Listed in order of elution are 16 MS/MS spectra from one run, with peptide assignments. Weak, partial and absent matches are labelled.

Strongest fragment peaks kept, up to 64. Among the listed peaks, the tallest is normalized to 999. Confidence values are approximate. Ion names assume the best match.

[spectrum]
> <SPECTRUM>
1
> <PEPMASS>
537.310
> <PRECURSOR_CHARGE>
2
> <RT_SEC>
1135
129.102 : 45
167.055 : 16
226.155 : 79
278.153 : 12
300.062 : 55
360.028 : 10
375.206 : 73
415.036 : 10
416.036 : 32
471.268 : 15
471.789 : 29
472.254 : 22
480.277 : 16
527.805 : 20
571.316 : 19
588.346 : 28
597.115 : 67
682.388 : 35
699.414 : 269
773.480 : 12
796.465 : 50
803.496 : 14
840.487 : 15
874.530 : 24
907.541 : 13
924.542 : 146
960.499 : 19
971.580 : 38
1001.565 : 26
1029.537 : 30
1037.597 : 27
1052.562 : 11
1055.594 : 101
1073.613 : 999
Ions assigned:
1073.613,p
699.414,b6
375.206,y3
796.465,b7
682.388,b6-NH3
472.254,b4
571.316,b5
907.541,b8-NH3
278.153,y2
Interpretation: RVSEVKPKM
Probability correct: 85%
Modifications: none; Bonds covered: 4 of 8; Protein's organism: Homo sapiens

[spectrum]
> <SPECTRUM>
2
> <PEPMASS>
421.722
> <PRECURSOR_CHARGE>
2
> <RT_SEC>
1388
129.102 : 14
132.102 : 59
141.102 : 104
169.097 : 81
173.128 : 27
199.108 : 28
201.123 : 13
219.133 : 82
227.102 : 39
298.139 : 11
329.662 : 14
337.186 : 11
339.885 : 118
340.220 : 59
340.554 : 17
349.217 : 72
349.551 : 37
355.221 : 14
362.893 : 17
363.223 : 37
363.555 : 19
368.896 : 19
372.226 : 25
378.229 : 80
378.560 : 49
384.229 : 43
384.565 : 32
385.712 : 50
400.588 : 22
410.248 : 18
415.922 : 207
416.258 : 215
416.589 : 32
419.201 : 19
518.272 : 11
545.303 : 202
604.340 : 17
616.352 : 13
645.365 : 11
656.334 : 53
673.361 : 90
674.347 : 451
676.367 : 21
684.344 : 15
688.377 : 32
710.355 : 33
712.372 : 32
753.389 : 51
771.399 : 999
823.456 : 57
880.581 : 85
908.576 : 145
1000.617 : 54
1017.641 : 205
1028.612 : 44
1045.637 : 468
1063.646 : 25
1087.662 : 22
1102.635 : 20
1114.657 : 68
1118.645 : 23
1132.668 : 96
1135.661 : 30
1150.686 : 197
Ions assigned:
771.399,y7
674.347,y6
416.258,y4
545.303,y5
141.102,a2
169.097,b2
132.102,y1
656.334,y6-H2O
753.389,y7-H2O
227.102,internal PE
199.108,internal PE-CO
298.139,b3
Interpretation: APEEGRAL
Probability correct: 95%
Modifications: none; Bonds covered: 5 of 7; Protein's organism: Homo sapiens

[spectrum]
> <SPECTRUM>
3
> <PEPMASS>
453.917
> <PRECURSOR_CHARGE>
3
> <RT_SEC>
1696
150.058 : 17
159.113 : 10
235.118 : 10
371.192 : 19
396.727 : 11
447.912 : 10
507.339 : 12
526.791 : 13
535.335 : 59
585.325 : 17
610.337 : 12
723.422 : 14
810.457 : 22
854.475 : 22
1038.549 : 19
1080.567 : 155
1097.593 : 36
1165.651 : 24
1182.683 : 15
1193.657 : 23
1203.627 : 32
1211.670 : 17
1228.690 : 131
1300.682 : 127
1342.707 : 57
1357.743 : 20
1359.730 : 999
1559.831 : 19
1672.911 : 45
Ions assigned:
1359.730,p
1080.567,b9-NH3
1097.593,b9
1203.627,y10
1193.657,b10-NH3
854.475,b7-NH3
150.058,y1
447.912,p-H2O(3+)
Interpretation: RPRSFARPELM
Probability correct: 90%
Modifications: none; Bonds covered: 3 of 10; Protein's organism: Homo sapiens

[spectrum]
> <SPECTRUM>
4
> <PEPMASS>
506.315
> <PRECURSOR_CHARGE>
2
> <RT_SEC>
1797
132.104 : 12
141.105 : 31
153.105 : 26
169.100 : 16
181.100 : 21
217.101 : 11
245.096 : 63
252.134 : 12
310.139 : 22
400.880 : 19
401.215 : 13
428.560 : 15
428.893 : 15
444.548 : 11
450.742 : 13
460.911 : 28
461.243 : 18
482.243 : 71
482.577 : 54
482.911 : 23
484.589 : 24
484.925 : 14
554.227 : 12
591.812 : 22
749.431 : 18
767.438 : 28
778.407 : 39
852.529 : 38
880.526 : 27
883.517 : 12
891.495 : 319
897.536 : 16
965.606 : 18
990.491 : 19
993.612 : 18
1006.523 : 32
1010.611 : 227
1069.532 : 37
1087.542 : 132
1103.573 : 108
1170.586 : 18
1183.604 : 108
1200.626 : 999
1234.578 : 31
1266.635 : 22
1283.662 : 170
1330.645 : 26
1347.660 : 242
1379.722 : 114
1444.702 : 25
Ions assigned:
852.529,a10
767.438,b9
880.526,b10
749.431,b9-H2O
401.215,b5
883.517,y10
132.104,y1
Interpretation: KSGAGVPAVIL
Probability correct: 15%
Other contenders: KPDGQKLIL (prob. 15%)
Looks chimeric with: APM[+15.9949]PPDHFYRRL (3+, m/z 505.92): y6 891.495, y7 1006.523, y8 1103.573, y9 1200.626, y10 1347.660

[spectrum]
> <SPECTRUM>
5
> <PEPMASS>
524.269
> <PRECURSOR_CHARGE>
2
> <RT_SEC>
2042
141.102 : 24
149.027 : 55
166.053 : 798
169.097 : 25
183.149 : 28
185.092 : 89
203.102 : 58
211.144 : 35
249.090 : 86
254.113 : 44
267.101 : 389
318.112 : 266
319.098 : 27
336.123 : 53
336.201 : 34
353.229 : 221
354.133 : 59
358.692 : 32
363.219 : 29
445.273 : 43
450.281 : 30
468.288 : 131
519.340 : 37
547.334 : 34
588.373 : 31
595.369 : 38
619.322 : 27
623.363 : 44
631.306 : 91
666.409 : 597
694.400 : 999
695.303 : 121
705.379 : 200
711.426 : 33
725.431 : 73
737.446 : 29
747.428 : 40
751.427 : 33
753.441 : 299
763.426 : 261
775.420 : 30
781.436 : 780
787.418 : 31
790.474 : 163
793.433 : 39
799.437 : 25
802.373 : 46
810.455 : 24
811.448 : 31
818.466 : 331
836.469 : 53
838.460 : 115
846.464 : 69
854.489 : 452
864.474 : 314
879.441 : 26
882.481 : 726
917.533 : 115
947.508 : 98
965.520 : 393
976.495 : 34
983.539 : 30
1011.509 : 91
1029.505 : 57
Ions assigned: -
Interpretation: no peptide assigned

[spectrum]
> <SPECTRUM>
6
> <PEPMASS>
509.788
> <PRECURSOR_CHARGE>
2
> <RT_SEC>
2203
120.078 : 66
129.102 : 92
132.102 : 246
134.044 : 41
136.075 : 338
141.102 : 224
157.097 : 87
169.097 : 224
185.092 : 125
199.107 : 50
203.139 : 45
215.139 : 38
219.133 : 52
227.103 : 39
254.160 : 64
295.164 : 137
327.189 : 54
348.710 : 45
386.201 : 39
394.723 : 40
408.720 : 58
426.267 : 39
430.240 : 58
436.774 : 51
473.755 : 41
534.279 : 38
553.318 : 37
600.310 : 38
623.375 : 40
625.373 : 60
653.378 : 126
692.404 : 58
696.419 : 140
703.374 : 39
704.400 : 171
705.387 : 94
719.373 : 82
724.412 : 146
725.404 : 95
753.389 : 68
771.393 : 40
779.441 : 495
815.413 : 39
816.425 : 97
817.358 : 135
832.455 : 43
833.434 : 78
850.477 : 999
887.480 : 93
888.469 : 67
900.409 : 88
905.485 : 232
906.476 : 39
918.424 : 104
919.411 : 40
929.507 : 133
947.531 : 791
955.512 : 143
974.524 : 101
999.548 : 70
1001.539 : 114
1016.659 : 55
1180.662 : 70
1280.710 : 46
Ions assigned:
850.477,y7
947.531,y8
779.441,y6
136.075,Imm-Y
132.102,y1
169.097,b2
141.102,a2
887.480,b8
219.133,y2
Interpretation: APAQYRISL
Probability correct: 90%
Modifications: none; Bonds covered: 5 of 8; Protein's organism: Homo sapiens

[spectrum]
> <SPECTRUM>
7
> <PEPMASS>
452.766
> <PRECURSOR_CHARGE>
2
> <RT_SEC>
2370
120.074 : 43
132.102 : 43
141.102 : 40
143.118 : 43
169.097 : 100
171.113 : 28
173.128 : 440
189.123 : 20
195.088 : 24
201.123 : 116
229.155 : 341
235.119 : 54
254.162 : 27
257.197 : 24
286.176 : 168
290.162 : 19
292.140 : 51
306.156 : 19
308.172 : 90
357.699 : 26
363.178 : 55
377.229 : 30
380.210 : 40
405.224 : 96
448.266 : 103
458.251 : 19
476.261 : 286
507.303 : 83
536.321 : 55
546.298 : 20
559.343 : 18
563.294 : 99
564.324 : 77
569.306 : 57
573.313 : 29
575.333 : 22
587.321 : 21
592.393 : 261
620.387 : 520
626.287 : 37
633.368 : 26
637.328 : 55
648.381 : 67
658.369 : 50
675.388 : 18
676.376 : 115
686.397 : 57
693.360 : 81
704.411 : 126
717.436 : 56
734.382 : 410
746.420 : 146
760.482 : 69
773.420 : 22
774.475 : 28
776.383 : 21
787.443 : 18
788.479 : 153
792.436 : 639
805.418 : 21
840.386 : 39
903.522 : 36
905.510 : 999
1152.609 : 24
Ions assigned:
173.128,a2
229.155,y2
704.411,y7
201.123,b2
676.376,b7
563.294,b6
405.224,internal VAPH
308.172,internal HGI
648.381,a7
536.321,y5
363.178,internal APHG
292.140,internal PHG
658.369,b7-H2O
132.102,y1
633.368,y6
306.156,internal APH
Interpretation: TVAPHGIPL
Probability correct: 98%
Modifications: none; Bonds covered: 6 of 8; Protein's organism: Homo sapiens

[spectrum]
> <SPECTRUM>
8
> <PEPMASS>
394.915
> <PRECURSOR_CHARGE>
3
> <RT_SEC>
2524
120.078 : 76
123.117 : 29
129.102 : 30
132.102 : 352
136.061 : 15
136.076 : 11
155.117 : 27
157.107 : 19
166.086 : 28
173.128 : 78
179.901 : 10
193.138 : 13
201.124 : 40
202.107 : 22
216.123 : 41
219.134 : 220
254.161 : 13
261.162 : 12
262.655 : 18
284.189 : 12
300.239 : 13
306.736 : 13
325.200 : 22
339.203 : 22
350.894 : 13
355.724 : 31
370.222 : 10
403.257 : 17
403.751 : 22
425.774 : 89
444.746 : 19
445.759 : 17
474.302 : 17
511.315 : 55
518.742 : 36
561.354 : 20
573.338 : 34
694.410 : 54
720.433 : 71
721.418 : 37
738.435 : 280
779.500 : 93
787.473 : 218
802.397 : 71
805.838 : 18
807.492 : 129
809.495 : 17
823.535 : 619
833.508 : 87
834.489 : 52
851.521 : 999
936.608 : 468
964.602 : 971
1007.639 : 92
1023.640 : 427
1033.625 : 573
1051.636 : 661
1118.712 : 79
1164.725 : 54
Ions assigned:
851.521,b7
964.602,b8
1051.636,b9
1033.625,b9-H2O
936.608,a8
1023.640,a9
132.102,y1
738.435,b6
219.134,y2
833.508,b7-H2O
834.489,b7-NH3
201.124,y2-H2O
262.655,b4(2+)
254.161,b2
Interpretation: RPRNLTILSL
Probability correct: 95%
Modifications: none; Bonds covered: 6 of 9; Protein's organism: Homo sapiens

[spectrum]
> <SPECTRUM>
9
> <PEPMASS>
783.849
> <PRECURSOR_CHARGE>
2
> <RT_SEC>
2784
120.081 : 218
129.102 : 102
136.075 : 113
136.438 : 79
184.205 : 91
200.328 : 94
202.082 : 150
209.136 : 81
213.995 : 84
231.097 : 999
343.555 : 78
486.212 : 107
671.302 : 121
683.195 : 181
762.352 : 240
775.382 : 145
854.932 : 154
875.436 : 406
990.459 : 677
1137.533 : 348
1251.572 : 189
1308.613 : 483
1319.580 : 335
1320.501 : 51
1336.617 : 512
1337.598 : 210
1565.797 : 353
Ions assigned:
231.097,y2
990.459,y8
875.436,y7
1137.533,y9
1319.580,b11-NH3
762.352,y6
120.081,Imm-F
1251.572,y10
202.082,b2
Interpretation: NSNNFDLNRNFPD
Probability correct: 99%
Modifications: none; Bonds covered: 7 of 12; Protein's organism: Homo sapiens

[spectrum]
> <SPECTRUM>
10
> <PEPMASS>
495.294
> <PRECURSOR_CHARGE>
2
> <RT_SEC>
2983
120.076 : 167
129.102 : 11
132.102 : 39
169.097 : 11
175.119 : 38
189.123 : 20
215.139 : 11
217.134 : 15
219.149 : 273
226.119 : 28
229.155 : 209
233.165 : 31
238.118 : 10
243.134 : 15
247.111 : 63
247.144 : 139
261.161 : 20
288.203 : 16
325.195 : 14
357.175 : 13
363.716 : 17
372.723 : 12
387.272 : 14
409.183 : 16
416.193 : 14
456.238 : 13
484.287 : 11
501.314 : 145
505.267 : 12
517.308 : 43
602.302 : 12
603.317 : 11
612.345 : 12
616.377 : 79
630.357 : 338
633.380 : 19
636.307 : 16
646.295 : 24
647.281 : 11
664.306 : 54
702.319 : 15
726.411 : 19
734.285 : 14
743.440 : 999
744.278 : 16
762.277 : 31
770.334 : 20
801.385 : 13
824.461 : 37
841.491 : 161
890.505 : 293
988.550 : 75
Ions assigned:
743.440,y6
630.357,y5
890.505,y7
219.149,a2
501.314,y4
247.144,b2
175.119,y1
233.165,internal FL-CO
261.161,internal FL
726.411,y6-NH3
288.203,y2
243.134,internal LE
387.272,y3
357.175,internal LEN
612.345,y5-H2O
603.317,b5
215.139,internal LE-CO
484.287,y4-NH3
Interpretation: VFLENVIR
Probability correct: 99%
Modifications: none; Bonds covered: 7 of 7; Protein's organism: Homo sapiens

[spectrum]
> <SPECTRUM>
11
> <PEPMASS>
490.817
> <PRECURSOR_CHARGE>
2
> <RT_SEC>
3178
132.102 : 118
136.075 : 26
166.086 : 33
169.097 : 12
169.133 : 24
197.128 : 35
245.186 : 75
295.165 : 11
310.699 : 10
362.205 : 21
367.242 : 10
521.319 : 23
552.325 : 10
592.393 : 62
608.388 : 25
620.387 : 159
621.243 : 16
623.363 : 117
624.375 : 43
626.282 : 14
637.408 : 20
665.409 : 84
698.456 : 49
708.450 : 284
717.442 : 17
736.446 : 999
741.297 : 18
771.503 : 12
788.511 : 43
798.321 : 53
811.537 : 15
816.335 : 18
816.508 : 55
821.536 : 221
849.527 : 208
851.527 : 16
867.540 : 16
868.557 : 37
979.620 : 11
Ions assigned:
736.446,b8
708.450,a8
821.536,a9
849.527,b9
132.102,y1
665.409,b7
245.186,y2
608.388,b6
867.540,y9
552.325,internal PRGLAG
367.242,b3
Interpretation: LPRGLAGALL
Probability correct: 95%
Modifications: none; Bonds covered: 6 of 9; Protein's organism: Homo sapiens

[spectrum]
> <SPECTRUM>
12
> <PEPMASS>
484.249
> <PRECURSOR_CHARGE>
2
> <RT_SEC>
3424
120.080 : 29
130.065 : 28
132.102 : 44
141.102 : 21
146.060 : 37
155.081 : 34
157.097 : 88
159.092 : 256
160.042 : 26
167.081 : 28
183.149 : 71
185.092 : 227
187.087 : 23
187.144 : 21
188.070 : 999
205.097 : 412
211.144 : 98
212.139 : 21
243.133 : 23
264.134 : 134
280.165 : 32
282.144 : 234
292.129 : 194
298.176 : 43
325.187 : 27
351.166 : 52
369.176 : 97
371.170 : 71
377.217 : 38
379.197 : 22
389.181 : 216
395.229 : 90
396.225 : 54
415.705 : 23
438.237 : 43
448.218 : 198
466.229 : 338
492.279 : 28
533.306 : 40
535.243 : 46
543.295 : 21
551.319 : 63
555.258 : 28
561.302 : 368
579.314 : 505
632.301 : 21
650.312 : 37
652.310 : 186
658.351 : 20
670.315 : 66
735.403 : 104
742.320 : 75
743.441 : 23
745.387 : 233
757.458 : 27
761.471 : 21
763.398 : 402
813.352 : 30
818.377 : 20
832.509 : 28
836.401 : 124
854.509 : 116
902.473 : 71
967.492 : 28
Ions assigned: -
Interpretation: no reliable match

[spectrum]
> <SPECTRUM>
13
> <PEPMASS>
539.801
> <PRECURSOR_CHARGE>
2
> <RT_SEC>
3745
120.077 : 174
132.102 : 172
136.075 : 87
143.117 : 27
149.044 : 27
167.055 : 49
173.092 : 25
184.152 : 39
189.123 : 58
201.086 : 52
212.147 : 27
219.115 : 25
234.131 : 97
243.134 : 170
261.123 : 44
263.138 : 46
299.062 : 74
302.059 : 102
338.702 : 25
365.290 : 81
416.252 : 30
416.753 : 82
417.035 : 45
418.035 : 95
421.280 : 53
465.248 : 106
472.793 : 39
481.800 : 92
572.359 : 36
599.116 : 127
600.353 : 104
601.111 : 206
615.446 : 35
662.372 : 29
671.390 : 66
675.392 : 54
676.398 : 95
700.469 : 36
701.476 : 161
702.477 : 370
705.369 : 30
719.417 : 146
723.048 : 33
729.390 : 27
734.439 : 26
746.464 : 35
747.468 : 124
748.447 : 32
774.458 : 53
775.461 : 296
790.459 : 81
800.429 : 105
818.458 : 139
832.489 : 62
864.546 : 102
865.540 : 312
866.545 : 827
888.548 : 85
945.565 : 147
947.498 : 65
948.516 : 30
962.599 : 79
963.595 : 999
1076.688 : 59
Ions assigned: -
Interpretation: none found

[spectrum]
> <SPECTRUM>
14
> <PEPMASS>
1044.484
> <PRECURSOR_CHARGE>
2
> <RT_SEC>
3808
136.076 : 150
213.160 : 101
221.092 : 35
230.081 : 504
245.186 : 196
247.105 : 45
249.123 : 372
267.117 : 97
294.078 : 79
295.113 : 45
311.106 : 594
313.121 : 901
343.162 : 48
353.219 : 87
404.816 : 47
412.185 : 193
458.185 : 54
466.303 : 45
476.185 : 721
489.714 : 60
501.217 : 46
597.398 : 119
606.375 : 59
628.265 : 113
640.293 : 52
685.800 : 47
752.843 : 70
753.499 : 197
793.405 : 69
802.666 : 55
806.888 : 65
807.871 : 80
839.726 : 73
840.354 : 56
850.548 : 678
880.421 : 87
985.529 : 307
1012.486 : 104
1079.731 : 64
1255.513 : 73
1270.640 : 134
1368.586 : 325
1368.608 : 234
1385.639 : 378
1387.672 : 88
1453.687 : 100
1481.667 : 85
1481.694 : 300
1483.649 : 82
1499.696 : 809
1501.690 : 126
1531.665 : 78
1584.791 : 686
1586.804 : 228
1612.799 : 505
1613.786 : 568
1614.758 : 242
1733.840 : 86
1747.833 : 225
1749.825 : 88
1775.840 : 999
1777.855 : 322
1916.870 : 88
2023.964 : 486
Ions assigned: -
Interpretation: no confident match

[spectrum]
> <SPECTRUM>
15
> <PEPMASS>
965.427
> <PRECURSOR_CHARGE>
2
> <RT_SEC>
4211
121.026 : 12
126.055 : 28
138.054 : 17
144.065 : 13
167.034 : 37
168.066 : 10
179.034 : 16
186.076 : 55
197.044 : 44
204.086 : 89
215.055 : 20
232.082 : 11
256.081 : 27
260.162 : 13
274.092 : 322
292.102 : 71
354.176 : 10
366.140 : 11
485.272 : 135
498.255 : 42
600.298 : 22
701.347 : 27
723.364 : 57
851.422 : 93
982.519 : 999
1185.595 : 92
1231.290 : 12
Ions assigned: -
Interpretation: no peptide assigned

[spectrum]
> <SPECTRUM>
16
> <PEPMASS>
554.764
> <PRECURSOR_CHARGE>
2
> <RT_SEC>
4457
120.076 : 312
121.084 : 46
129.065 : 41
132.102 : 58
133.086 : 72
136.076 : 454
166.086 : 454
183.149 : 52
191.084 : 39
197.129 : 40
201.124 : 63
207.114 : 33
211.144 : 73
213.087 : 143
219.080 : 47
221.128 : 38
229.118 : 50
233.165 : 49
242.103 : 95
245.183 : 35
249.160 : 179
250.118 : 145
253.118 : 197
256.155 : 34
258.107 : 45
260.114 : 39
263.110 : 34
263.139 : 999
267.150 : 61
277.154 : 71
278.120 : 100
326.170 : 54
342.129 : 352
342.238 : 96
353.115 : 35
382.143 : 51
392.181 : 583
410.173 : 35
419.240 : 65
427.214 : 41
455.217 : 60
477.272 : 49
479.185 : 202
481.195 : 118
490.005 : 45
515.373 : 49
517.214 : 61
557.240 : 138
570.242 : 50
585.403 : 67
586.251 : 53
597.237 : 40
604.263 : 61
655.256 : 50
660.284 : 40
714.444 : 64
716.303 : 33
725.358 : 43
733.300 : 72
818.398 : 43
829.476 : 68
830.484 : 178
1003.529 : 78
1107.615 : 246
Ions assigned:
263.139,y2
392.181,b3
136.076,Imm-Y
166.086,y1
342.129,internal PDE
249.160,a2
277.154,b2
604.263,y5
455.217,internal LPDE
326.170,internal DLP
586.251,y5-H2O
Interpretation: LYDLPDEPF
Probability correct: 65%

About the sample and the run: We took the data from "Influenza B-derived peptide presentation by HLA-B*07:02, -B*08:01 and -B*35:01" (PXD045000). Sampled organism(s): Homo sapiens. Conditions of this sample: strain: C1R.B*07:02; material: B-lymphoblastoid cells; genotype: transfected with HLA-B*07:02; treatment: uninfected; extract: HLA class I peptides immunopurified with W6/32 antibody; fraction: pool 7. Protease: none. Instrument: Q Exactive.